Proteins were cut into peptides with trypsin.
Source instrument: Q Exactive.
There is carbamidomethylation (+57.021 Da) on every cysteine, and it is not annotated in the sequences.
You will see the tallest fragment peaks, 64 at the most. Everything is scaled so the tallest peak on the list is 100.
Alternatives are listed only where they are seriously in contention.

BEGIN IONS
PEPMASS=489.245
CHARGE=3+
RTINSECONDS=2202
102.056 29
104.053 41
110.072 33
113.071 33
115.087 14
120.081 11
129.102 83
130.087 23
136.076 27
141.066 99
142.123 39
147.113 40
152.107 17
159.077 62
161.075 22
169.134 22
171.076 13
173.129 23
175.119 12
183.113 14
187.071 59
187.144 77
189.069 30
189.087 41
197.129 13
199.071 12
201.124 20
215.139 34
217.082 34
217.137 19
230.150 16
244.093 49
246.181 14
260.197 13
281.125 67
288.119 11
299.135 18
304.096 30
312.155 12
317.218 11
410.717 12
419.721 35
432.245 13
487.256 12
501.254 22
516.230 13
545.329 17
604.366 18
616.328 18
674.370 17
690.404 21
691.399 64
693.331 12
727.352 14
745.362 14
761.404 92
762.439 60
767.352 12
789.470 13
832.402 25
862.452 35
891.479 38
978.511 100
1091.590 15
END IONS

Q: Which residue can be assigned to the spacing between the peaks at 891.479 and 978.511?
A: The spacing of 87.032 matches serine (S), whose residue mass is 87.032.

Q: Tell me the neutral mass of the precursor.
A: 1464.713 Da, calculated as (m/z − 1.00728) × 3.

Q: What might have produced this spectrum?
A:
* ADGMISEASDTKLK (confidence 99%)

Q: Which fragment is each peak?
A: {"147.113": "y1", "260.197": "y2", "604.366": "y5", "691.399": "y6", "762.439": "y7", "891.479": "y8", "978.511": "y9", "1091.590": "y10", "187.071": "b2", "244.093": "b3", "129.102": "y1-H2O", "130.087": "y1-NH3", "674.370": "y6-NH3", "159.077": "a2", "288.119": "int SEA", "304.096": "int DGM", "102.056": "Imm-E", "104.053": "Imm-M"}

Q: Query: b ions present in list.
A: b2 and b3.